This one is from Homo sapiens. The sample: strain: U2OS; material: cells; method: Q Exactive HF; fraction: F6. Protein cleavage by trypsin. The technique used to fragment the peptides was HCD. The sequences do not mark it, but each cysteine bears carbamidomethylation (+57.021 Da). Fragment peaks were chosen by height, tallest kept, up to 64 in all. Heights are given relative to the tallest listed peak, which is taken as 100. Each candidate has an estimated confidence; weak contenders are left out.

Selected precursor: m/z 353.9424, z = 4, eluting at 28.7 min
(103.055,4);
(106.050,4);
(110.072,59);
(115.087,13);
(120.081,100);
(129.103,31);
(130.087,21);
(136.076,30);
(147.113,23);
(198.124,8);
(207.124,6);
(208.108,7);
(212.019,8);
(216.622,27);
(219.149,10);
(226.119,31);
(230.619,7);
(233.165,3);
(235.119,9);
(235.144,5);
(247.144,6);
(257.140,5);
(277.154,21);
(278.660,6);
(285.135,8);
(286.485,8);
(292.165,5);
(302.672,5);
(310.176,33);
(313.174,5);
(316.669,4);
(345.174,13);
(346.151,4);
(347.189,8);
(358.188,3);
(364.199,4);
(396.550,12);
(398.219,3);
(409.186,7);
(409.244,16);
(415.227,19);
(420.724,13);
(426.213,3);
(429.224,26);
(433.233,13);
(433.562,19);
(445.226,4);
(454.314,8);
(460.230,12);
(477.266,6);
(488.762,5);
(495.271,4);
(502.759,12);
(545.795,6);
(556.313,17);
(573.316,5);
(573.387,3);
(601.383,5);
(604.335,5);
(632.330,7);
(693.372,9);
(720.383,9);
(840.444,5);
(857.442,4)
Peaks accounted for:
y1 +K: 147.113
y2 +Y: 310.176
y3 +V: 409.244
y4 +F: 556.313
y4(2+): 278.660
y5 +H: 693.372
y5(2+): 347.189
y6 +F: 840.444
y6(2+): 420.724
y7(2+) +I: 477.266
y8(2+) +H: 545.795
y8(3+): 364.199
y9(3+) +P: 396.550
b2 +PQ: 226.119
b4 +PH: 460.230
b4(2+): 230.619
b5 +I: 573.316
b6 +F: 720.383
b7 +H: 857.442
b7(2+): 429.224
b7(3+): 286.485
b8(2+) +F: 502.759
y1-H2O: 129.103
y1-NH3: 130.087
y2-H2O: 292.165
b2-H2O: 208.108
a2: 198.124
int PH-CO: 207.124
int FV-CO: 219.149
int PH: 235.119
int FV: 247.144
int FH-CO: 257.140
int FH: 285.135
int HIF: 398.219
int PHIF: 495.271
int PHIFH: 632.330
imm(H): 110.072
imm(F): 120.081
imm(Y): 136.076
Putative IDs:
  PQPHIFHFVYK | 0.99
Error: +0.3 ppm
Cleavages seen: 9 of 10
Taxon: Homo sapiens